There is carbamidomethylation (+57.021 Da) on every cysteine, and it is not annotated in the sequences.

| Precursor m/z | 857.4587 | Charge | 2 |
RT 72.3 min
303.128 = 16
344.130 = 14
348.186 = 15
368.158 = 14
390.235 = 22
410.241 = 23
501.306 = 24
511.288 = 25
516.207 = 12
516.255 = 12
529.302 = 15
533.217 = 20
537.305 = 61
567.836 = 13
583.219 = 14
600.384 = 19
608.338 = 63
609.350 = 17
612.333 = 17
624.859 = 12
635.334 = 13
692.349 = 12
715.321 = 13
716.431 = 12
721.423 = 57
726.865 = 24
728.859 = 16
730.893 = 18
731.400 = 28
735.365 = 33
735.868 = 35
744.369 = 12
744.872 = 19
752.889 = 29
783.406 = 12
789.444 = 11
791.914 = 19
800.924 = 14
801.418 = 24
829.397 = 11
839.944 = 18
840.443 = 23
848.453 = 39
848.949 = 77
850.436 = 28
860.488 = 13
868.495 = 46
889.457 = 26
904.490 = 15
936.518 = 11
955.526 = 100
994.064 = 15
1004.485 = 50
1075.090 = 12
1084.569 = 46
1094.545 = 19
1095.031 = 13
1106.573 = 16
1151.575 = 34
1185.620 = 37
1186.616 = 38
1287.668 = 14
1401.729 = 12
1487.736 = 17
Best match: ILSNTTESFLAFTAAK
Probability correct: 99%
Runners-up: n/a
Modifications: none
Formula: C78H124N18O25
Theoretical neutral mass: 1712.8985 Da
Share of listed intensity explained: 57%
Source protein: MAPEG family protein (BJG266_LOCUS20339, A0A815HMK1)
Position in protein: 108-123
Neutral mass: 1712.903 Da
Fragment ions:
303.128 = 16 int(SNT)
344.130 = 14 ?
348.186 = 15 ?
368.158 = 14 ?
390.235 = 22 y4
410.241 = 23 b4-H2O
501.306 = 24 a5
511.288 = 25 b5-H2O
516.207 = 12 ?
516.255 = 12 ?
529.302 = 15 b5
533.217 = 20 ?
537.305 = 61 y5
567.836 = 13 ?
583.219 = 14 ?
600.384 = 19 ?
608.338 = 63 y6
609.350 = 17 ?
612.333 = 17 b6-H2O
624.859 = 12 ?
635.334 = 13 ?
692.349 = 12 y13-NH3++
715.321 = 13 ?
716.431 = 12 ?
721.423 = 57 y7
726.865 = 24 ?
728.859 = 16 ?
730.893 = 18 ?
731.400 = 28 ?
735.365 = 33 y14-H2O++
735.868 = 35 y14-NH3++
744.369 = 12 y14++
744.872 = 19 y14++ isotope
752.889 = 29 ?
783.406 = 12 ?
789.444 = 11 ?
791.914 = 19 y15-H2O++
800.924 = 14 y15++
801.418 = 24 ?
829.397 = 11 b8-NH3
839.944 = 18 ?
840.443 = 23 ?
848.453 = 39 precursor-H2O++
848.949 = 77 precursor-NH3++
850.436 = 28 ?
860.488 = 13 ?
868.495 = 46 y8
889.457 = 26 ?
904.490 = 15 ?
936.518 = 11 ?
955.526 = 100 y9
994.064 = 15 ?
1004.485 = 50 ?
1075.090 = 12 ?
1084.569 = 46 y10
1094.545 = 19 ?
1095.031 = 13 ?
1106.573 = 16 b10
1151.575 = 34 ?
1185.620 = 37 y11
1186.616 = 38 y11 isotope
1287.668 = 14 ?
1401.729 = 12 ?
1487.736 = 17 y14

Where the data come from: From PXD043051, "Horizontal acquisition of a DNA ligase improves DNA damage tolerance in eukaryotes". Derived from Adineta vaga. Sample details: material: whole animal soluble protein extract. The protease used was trypsin. Spectra were acquired on timsTOF Pro.